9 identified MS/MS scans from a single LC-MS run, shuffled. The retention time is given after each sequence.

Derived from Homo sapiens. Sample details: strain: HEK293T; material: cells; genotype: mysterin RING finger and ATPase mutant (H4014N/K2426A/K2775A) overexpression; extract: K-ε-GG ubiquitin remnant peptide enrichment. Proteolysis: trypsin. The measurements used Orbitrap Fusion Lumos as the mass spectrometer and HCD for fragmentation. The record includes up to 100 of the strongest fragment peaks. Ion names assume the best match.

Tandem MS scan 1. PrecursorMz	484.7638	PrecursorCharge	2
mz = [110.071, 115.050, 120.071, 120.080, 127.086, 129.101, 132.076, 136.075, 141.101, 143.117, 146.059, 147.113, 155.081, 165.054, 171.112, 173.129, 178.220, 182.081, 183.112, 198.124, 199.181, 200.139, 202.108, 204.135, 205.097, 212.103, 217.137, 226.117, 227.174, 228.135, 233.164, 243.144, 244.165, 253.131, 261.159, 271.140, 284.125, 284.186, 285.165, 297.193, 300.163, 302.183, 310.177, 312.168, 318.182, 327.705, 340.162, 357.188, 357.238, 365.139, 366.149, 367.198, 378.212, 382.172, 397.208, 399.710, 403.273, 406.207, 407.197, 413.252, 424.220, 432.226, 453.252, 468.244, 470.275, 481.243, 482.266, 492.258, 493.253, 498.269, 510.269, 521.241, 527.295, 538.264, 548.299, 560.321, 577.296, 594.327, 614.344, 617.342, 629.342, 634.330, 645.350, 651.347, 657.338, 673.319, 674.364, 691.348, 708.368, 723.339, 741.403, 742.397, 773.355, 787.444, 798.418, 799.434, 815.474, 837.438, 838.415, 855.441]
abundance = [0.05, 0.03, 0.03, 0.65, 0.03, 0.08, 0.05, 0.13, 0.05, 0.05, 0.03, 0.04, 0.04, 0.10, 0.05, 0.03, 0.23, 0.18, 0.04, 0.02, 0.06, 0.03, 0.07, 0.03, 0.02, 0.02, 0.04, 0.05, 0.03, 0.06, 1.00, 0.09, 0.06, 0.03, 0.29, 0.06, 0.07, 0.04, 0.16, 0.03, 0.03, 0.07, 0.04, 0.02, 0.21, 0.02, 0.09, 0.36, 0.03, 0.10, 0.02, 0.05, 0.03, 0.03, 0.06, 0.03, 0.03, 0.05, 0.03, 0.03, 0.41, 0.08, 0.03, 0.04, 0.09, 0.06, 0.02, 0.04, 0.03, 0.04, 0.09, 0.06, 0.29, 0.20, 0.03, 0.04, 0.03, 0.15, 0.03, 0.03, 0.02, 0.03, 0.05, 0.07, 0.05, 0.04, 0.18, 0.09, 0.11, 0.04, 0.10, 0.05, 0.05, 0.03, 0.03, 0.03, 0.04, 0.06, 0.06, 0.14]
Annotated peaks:
a2 233.164
imm. F 120.080
y2 424.220
internal-NK(+114.04) 357.188
b2 261.159
b5-18 527.295
b3 318.182
y3 538.264
y1 182.081
y6 855.441
imm. Y 136.075
y5 708.368
internal-INK(+114.04) 470.275
y5-17 691.348
internal-FGIN 432.226
y4 651.347
y3-17 521.241
y6-17 838.415
internal-IN 228.135
internal-GI 171.112
y2-18 406.207
internal-GI-28 143.117
y2-17 407.197
b4-18 413.252
b6 787.444
y4-17 634.330
internal-IN-28 200.139
internal-FG 205.097
Top candidate: IFGINK(+114.04)Y
Certainty: confident
tR = 64.3 min

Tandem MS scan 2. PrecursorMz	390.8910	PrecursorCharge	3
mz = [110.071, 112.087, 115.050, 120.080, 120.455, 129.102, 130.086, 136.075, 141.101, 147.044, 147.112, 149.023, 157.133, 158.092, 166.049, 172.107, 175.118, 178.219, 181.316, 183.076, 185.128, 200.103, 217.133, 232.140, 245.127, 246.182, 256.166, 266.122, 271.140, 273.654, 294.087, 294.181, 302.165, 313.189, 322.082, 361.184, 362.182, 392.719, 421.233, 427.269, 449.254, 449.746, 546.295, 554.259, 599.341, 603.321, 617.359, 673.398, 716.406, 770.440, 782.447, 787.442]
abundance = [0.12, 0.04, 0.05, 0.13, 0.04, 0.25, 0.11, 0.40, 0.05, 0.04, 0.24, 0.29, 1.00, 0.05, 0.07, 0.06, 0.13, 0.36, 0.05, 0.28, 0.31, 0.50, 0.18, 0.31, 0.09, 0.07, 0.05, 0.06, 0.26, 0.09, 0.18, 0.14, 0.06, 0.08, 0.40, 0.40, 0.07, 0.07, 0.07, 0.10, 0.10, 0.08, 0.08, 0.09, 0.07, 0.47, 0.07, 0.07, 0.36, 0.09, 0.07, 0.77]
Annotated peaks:
a2 157.133
y6 787.442
internal-AQ 200.103
y4 603.321
y3 361.184
y5 716.406
b2 185.128
y2 232.140
internal-AQA 271.140
y1 175.118
internal-ALK(+114.04) 427.269
y7-18^2 449.254
internal-LAQ 313.189
y7-17^2 449.746
y4^2 302.165
internal-AQ-28 172.107
y1-17 158.092
b3 256.166
imm. R-17 112.087
Top candidate: ALAQALK(+114.04)EGR
Certainty: confident
tR = 41.4 min

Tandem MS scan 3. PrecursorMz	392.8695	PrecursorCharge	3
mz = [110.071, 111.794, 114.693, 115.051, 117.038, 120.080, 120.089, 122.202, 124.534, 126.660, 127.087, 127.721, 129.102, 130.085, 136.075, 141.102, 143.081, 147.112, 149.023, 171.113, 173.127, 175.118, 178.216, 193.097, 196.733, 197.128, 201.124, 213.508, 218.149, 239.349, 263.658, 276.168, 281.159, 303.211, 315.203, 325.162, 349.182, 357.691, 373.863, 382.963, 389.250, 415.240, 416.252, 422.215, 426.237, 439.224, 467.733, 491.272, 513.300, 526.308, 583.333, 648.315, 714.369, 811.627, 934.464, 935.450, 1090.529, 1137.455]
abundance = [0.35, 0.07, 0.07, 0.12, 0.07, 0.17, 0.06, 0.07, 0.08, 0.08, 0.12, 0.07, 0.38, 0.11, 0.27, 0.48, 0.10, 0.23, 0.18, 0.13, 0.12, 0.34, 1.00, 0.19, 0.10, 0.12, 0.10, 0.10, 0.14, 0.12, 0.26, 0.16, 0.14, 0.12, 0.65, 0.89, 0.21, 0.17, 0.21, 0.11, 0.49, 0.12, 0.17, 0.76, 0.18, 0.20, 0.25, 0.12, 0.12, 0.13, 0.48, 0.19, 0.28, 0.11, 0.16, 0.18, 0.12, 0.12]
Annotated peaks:
y3 389.250
y5 583.333
imm. H 110.071
y1 175.118
y6 714.369
imm. Y 136.075
y4^2 263.658
y8^2 467.733
y6-17^2 349.182
y7^2 439.224
y6^2 357.691
y8 934.464
y2 276.168
y4 526.308
Top candidate: K(+114.04)GYMGHLTR
Certainty: confident
tR = 34.3 min

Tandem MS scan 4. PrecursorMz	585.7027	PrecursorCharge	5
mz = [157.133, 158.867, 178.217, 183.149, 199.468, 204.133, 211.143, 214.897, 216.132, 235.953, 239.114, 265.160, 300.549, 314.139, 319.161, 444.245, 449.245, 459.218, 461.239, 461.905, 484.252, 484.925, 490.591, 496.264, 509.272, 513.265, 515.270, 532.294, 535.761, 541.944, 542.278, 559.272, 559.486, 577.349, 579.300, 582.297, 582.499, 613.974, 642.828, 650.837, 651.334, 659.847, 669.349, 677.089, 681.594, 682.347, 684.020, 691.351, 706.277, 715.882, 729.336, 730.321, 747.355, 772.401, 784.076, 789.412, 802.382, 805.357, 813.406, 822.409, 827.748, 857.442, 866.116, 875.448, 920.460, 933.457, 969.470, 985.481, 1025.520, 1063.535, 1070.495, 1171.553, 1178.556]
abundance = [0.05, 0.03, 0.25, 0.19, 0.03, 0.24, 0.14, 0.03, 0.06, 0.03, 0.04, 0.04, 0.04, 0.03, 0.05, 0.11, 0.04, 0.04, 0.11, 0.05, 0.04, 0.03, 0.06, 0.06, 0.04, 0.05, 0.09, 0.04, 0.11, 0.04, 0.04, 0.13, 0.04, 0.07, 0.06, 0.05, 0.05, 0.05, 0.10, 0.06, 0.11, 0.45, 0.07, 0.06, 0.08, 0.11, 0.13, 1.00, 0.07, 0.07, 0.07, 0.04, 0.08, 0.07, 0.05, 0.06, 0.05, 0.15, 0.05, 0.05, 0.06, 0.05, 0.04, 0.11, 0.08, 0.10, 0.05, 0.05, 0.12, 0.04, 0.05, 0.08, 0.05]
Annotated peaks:
y12^2 691.351
y2 204.133
internal-PL-28 183.149
y7 805.357
internal-PL 211.143
y17^3 684.020
b5 559.272
y17^2 1025.520
y12-18^2 682.347
y9^2 535.761
b8 875.448
b4 444.245
y12^3 461.239
b12^2 651.334
y11^2 642.828
y8 933.457
b13^3 515.270
b7 747.355
y15^2 920.460
y10 1171.553
b13^2 772.401
internal-PITHK 577.349
b7-18 729.336
y6 706.277
y20^3 789.412
y21^3 827.748
b2 216.132
y3 319.161
p-17^5+i 582.499
y9 1070.495
y15^3 613.974
b8-18 857.442
p-17^5 582.297
y13^3+i 542.278
internal-TH 239.114
b7-17 730.321
internal-SEK(+114.04) 459.218
y13^3 541.944
b3-17 314.139
Top candidate: KSDLDTSKPLSEK(+114.04)PITHKVEEEDGK
Certainty: confident
tR = 45.6 min

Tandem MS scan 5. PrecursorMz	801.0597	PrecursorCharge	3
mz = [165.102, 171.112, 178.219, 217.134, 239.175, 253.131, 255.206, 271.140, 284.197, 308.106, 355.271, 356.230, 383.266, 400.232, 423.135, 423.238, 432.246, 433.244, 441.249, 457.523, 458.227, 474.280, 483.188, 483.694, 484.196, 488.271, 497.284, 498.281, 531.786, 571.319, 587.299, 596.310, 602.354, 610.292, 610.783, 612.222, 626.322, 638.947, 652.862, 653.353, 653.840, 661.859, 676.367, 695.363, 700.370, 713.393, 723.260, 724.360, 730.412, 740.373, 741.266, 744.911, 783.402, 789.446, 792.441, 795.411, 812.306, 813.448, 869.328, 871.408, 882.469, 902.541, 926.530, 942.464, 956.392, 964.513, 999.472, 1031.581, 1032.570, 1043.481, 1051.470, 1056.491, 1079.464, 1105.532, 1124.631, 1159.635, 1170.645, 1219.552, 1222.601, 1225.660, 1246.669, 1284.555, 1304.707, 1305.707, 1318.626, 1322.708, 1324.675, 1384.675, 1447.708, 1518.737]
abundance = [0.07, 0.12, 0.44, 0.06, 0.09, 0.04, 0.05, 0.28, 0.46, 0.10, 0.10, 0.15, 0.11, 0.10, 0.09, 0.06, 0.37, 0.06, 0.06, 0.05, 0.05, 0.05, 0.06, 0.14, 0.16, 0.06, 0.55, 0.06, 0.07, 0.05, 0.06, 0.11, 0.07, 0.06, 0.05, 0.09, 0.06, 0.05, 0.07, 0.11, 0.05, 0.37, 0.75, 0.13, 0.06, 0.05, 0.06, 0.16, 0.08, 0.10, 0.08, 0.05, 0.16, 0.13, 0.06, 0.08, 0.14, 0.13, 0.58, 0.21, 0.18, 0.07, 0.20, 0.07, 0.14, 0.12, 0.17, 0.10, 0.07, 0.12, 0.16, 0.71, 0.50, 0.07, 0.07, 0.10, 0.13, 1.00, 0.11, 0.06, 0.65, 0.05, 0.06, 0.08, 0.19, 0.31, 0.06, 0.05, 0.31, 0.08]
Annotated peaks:
b8 869.328
b10 1079.464
y11^2 661.859
y11 1322.708
y8 882.469
y7 783.402
y19^3 724.360
b9^2+i 484.196
a10 1051.470
b9^2 483.694
b7 812.306
b5 612.222
b6 741.266
y11-18+i 1305.707
b4 483.188
internal-PTK(+114.04) 441.249
y10 1225.660
y11-18 1304.707
internal-PTK(+114.04)-18 423.238
b6-18 723.260
Top candidate: TEDHEEAGPLPTK(+114.04)VNLAHSEI
Certainty: confident
Likely also present: VALVYGQMNEPPGAR, 2+, precursor 801.41. Ions: b2 171.112, b3 284.197, b4 383.266, y4 400.232, y5 497.284, y6 626.322, y7 740.373, y8 871.408, y9 999.472, y10 1056.491, b10 1105.532, y11 1219.552, y12 1318.626
tR = 63.7 min

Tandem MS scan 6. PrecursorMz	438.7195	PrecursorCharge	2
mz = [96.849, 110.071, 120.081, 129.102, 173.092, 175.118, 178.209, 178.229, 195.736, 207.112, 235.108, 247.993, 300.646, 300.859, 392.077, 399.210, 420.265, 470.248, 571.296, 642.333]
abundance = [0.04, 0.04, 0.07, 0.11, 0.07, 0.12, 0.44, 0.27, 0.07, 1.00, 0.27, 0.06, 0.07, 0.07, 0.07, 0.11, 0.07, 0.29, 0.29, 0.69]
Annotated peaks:
a2 207.112
y6 642.333
y5 571.296
y4 470.248
b2 235.108
y1 175.118
y3 399.210
imm. F 120.081
internal-AT 173.092
imm. H 110.071
Top candidate: SFATASHR
Certainty: confident
tR = 20.6 min

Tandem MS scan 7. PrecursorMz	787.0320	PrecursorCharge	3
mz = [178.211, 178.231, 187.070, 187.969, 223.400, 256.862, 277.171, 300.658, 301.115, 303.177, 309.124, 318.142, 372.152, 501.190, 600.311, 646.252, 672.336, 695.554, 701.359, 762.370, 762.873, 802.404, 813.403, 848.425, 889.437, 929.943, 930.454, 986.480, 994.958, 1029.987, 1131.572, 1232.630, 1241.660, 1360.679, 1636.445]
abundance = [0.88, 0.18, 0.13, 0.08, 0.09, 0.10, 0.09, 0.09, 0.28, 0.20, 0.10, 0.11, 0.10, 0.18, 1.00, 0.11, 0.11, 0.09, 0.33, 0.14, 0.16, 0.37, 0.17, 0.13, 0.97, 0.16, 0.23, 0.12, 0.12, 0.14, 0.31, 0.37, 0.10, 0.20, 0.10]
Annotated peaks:
y5 600.311
y8 889.437
y7 802.404
y10 1232.630
y6 701.359
y9 1131.572
b4 301.115
y11 1360.679
y2 303.177
b6 501.190
y12^2+i 762.873
y15^2 929.943
y12^2 762.370
y17^2 1029.987
y14^2 848.425
b2 187.070
b7-18 646.252
y11-17^2 672.336
b5 372.152
y5^2 300.658
Top candidate: ADGGAEYATYQTK(+114.04)STTPAEQR
Certainty: confident
tR = 47.4 min

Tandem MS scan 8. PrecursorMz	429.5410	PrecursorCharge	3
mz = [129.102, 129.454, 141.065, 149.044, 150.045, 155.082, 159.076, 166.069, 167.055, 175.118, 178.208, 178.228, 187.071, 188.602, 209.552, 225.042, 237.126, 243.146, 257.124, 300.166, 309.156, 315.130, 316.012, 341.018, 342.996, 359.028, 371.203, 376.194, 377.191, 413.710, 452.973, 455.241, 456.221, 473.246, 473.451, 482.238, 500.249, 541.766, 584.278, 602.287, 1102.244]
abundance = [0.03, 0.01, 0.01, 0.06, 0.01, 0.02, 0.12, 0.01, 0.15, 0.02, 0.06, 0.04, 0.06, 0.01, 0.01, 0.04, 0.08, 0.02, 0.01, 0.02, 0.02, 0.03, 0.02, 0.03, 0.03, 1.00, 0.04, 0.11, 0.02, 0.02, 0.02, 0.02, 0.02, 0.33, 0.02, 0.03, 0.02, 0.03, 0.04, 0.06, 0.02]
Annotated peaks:
y5 473.246
a2 159.076
y4 376.194
y5^2 237.126
b2 187.071
y6 602.287
y6-18 584.278
internal-AGK(+114.04) 371.203
b3 315.130
y10-18^2 541.766
internal-AGK(+114.04)E 500.249
y1 175.118
b8^2 456.221
y7-18^2 413.710
y5-18 455.241
internal-QAG 257.124
y4^2 188.602
Top candidate: DAQAGK(+114.04)EPGGSR
Certainty: confident
tR = 24.5 min

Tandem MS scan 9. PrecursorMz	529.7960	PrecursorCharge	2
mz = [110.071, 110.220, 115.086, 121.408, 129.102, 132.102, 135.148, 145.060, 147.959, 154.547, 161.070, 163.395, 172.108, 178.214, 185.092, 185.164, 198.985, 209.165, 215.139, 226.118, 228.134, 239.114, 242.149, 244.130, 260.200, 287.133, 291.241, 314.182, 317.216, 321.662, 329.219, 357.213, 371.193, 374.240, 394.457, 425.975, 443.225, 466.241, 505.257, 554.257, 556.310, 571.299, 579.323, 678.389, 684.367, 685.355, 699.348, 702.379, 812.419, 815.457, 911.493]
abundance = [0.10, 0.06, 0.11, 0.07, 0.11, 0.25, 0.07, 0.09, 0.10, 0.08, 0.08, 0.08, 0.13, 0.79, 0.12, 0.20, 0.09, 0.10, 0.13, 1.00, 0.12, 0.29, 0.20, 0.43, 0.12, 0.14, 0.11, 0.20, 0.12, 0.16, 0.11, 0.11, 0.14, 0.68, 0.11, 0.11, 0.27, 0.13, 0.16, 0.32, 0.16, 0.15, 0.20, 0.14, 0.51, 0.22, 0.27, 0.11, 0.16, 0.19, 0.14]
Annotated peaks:
b3-18 226.118
y2 374.240
y5-18 684.367
b3 244.130
internal-EAK(+114.04) 443.225
y1 132.102
b7 685.355
y6 815.457
y4-18 556.310
internal-LQE 371.193
b4 357.213
a4 329.219
y5 702.379
b2 145.060
Top candidate: GSVLQEAK(+114.04)L
Certainty: confident
tR = 56.9 min